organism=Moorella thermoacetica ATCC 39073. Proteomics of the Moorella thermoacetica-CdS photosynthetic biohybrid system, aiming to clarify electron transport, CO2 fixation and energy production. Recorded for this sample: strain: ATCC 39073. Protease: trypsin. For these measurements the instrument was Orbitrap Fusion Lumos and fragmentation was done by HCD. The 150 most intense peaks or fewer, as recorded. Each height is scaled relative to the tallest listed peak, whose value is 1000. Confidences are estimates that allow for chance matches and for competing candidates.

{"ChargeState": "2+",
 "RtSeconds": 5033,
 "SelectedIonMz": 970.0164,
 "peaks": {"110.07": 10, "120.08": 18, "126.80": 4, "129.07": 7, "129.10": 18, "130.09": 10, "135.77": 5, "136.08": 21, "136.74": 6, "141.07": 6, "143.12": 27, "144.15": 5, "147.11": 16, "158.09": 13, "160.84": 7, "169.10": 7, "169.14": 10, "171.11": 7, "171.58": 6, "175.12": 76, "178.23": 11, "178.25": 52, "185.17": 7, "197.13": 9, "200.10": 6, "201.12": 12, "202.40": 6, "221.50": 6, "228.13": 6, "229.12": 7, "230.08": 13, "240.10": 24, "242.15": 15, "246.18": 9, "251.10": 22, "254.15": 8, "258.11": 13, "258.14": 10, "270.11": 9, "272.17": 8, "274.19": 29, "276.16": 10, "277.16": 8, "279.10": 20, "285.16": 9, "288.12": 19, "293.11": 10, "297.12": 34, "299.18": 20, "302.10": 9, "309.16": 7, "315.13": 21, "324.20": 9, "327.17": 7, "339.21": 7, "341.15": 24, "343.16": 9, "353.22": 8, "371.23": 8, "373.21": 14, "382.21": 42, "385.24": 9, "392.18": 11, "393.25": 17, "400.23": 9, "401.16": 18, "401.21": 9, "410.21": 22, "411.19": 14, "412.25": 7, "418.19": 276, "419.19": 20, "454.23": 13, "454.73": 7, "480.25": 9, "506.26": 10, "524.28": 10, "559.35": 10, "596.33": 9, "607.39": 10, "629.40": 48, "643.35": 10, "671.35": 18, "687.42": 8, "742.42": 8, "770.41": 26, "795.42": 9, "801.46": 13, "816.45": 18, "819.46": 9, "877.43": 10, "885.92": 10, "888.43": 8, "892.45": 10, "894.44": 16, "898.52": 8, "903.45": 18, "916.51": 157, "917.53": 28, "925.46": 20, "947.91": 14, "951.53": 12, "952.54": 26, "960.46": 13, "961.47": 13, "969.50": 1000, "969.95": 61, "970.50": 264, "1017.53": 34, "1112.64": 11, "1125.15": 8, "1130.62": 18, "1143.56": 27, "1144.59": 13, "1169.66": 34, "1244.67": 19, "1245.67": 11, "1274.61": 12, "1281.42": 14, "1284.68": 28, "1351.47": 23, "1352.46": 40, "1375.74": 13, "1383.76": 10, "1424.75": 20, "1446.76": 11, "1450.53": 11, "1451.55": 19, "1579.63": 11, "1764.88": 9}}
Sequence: EQGIQVDGPVPPDTIFVK
Chance of being right: 99%
Modifications: none | Molecular formula: C88H139N21O28 | Theoretical neutral mass: 1938.0098 Da | Error: +4.3 ppm | Explained intensity: 15% | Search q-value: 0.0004
Ion assignments:
ion	m/z
y1	147.11
y2	246.18
y3	393.25
y5	607.39
y7	819.46
y8	916.51
y10	1112.64
y11	1169.66
y12	1284.68
y13	1383.76
b2	258.11
b3	315.13
y1-H2O	129.10
y1-NH3	130.09
y7-H2O	801.46
b2-H2O	240.10
b3-H2O	297.12
b4-H2O	410.21
b4-NH3	411.19
internal GPV	254.15
internal DGP	270.11
internal QGI	299.18
internal QVD	343.16
internal PVPPD	506.26
internal PPDTI	524.28
imm. F	120.08